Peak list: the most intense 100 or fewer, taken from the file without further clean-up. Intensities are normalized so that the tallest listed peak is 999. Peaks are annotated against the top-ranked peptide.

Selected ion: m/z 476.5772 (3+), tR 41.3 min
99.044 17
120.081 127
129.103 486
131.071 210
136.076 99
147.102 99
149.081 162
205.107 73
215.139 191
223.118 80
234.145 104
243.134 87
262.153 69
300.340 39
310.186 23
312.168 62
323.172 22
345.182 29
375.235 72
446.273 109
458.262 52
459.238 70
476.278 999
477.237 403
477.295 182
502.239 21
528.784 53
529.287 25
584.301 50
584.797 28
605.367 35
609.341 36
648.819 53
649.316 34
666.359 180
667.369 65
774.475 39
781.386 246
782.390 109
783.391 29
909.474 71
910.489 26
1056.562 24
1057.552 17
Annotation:
262.15,y2 +SR
375.24,y3 +L
446.27,y4 +A
609.34,y5 +Y
666.36,y6 +G
781.39,y7 +D
909.47,y8 +K
1056.56,y9 +F
528.78,y9 2+
243.13,b2 +IE
584.30,y10-H2O 2+
648.82,y11-H2O 2+
215.14,a2
120.08,immonium F
136.08,immonium Y
529.29,y9 2+ 13C
649.32,y11-H2O 2+ 13C
782.39,y7 13C
783.39,y7 13C2
Possible peptides:
1. IEEFKDGYALSR: 99%
Modified residues: none; Molecular formula: C64H98N16O21; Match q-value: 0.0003; Species: Plasmodium falciparum

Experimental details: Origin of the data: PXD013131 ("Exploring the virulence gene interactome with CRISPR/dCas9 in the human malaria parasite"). The biological material was derived from Plasmodium falciparum 3D7. Conditions of this sample: strain: 3D7. The digest was prepared with trypsin. Tandem mass spectra were obtained on Q Exactive HF-X by means of HCD fragmentation.